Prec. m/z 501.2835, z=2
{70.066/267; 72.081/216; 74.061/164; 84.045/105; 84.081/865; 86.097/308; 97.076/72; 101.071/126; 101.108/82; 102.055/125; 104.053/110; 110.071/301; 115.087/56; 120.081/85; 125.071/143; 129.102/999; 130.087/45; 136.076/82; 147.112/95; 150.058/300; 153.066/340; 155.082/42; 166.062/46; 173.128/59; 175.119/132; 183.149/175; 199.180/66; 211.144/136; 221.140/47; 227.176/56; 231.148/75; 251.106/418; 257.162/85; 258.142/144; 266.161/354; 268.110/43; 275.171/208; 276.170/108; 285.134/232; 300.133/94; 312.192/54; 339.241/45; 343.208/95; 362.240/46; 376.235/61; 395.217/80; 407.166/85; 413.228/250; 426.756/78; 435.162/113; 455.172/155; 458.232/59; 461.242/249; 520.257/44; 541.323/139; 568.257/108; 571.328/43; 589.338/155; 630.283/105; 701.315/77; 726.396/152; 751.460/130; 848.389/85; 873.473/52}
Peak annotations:
70.066	immonium P
74.061	immonium T
84.081	immonium K-NH3
86.097	immonium L/I
101.108	a1
104.053	immonium M
110.071	immonium H
120.081	immonium F
150.058	y1
251.106	y2
276.170	b2
312.192	PIT internal
339.241	KPI internal
376.235	b6++
395.217	b3-H2O
413.228	b3
426.756	b7++
461.242	y4
541.323	b4
571.328	y5-H2O
589.338	y5
726.396	y6
751.460	b6
Hits: {"KFHKPITM": "high"}
PTMs: none | Molecular formula: C47H76N12O10S | Calculated monoisotopic mass: 1000.5528 Da | Error: -0.4 ppm | Order taken from the database: K1-F2, P5-I6

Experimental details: The sample comes from Mus musculus. Conditions of this sample: material: whole brain lysate immunoprecipitate; treatment: control IgG IP; extract: gel plug in-gel tryptic digest. Peptides were produced with trypsin as the protease. Mass spectrometer: Q Exactive Plus. Fragmentation method: HCD.